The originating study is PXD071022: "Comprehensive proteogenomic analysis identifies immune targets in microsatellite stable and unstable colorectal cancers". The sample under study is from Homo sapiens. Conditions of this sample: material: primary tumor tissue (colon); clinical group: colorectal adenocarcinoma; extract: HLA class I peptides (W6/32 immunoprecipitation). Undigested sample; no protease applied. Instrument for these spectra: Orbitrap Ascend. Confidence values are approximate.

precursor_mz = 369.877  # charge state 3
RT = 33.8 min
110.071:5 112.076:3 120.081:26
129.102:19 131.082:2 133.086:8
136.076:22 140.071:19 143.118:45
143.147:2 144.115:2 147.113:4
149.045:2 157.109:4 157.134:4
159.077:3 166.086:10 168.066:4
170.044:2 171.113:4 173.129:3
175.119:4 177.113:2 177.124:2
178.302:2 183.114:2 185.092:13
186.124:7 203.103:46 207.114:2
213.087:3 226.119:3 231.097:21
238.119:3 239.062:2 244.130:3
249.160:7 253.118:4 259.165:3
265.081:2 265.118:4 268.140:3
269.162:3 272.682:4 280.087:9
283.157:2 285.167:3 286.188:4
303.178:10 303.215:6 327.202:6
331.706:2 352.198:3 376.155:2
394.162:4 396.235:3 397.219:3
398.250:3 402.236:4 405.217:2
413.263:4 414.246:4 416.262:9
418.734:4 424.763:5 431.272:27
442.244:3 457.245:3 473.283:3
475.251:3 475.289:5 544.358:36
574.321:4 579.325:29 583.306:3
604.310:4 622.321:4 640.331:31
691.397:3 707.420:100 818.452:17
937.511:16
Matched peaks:
147.113,y1
303.215,y2
431.272,y3
544.358,y4
272.682,y4 2+
707.420,y5
418.734,y6 2+
937.511,y7
171.113,b2
129.102,y1-H2O
286.188,y2-NH3
413.263,y3-H2O
414.246,y3-NH3
818.452,y6-H2O
143.118,a2
203.103,int(TE-CO)
213.087,int(TE-H2O)
231.097,int(TE)
285.167,int(QR)
394.162,int(TEY)
398.250,int(IQR)
405.217,int(YIQ)
136.076,imm. Y
Best hit: AVTEYIQRK (firm, 99%)
Modifications: none; Intensity explained: 55%; Bonds covered: 7 of 8; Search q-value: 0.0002; Protein: Fructose-1,6-bisphosphatase 1 (FBP1, P09467); Species: Homo sapiens; Neutral mass: 1106.609 Da; Order not fixed by the main ion series: A1-V2